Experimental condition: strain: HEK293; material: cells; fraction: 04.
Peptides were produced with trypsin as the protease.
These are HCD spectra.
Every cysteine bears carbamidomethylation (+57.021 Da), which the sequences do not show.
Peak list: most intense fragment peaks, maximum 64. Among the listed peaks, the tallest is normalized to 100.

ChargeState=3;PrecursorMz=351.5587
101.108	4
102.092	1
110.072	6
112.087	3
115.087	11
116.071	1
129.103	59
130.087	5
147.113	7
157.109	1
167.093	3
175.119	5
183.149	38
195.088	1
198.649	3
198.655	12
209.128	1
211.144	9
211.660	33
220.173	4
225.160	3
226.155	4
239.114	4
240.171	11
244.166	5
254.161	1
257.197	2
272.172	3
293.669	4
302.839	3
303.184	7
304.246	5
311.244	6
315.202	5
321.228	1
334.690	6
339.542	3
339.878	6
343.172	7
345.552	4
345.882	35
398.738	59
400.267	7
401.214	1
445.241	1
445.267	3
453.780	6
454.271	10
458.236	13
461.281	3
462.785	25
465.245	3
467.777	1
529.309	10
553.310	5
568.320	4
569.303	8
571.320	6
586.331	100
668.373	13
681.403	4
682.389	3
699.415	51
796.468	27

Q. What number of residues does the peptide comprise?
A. It contains 9 residues.

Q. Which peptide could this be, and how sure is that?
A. KKPLGERPK
Reliability: 99%
Could also be: none in contention

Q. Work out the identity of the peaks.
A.
- a1, 101.11
- imm R-NH3, 112.09
- b2++, 129.10
- y1-NH3, 130.09
- y1, 147.11
- int(PL-CO), 183.15
- int(PL), 211.14
- y2-H2O, 226.16
- b2-NH3, 240.17
- y2, 244.17
- int(RP), 254.16
- b2, 257.20
- y5++, 293.67
- int(GER), 343.17
- precursor-H2O+++, 345.55
- precursor-NH3+++, 345.88
- y7++, 398.74
- y3, 400.27
- b8-NH3++, 445.27
- b8++, 453.78
- y8-NH3++, 454.27
- y8++, 462.79
- y4, 529.31
- int(PLGER), 553.31
- y5-H2O, 568.32
- y5-NH3, 569.30
- y5, 586.33
- y6-H2O, 681.40
- y6-NH3, 682.39
- y6, 699.42
- y7, 796.47

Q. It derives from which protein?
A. La-related protein 7 (LARP7, Q4G0J3), residues 112 to 120.

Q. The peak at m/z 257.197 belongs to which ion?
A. m/z 257.197 is assigned as b2, that is, the first 2 residues (KK), charge 1+.

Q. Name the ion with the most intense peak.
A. m/z 586.331, ion y5, the last 5 residues (GERPK), charge 1+.